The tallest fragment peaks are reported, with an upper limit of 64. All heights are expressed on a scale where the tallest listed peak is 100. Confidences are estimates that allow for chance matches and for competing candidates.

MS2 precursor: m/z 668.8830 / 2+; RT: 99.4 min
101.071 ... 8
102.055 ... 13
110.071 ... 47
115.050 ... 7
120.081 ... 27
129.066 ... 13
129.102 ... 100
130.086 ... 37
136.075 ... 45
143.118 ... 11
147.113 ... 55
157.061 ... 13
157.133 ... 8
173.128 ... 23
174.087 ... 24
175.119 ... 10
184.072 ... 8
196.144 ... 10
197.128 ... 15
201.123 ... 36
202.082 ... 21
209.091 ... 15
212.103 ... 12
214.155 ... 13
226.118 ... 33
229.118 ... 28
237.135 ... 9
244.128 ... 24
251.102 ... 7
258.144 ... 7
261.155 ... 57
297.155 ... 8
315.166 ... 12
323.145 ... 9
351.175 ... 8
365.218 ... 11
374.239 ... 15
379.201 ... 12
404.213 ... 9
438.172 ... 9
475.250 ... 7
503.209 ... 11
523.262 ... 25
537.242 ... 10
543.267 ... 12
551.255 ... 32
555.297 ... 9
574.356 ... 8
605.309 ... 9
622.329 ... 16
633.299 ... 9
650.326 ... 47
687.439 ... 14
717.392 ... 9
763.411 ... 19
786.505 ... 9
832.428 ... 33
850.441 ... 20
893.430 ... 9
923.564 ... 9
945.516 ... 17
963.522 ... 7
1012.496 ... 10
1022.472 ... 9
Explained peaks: [(147.113, "y1 +K"), (261.155, "y2 +N"), (374.239, "y3 +I"), (574.356, "y5 +SI"), (687.439, "y6 +L"), (786.505, "y7 +V"), (923.564, "y8 +H"), (229.118, "b2 +ID"), (551.255, "b5 +ANH"), (650.326, "b6 +V"), (763.411, "b7 +L"), (850.441, "b8 +S"), (963.522, "b9 +I"), (129.102, "y1-H2O"), (130.086, "y1-NH3"), (244.128, "y2-NH3"), (633.299, "b6-NH3"), (832.428, "b8-H2O"), (945.516, "b9-H2O"), (201.123, "a2"), (523.262, "a5"), (622.329, "a6"), (237.135, "int HV"), (323.145, "int ANH"), (351.175, "int NHV"), (438.172, "int DANH"), (110.071, "H immonium")]
Top candidate: IDANHVLSIINK [99%]
Chemical formula: C59H101N17O18
Monoisotopic mass: 1335.7510 Da
Backbone bonds with an ion: 9 of 11
Organism: Schistosoma mansoni
Observed mass: 1335.751 Da
Stretches of unproven order: I1-D2, A3-N4

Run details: Sampled organism(s): Schistosoma mansoni. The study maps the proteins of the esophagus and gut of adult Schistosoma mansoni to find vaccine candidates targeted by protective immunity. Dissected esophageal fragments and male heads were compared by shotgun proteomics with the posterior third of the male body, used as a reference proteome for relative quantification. Protease for the digest: trypsin.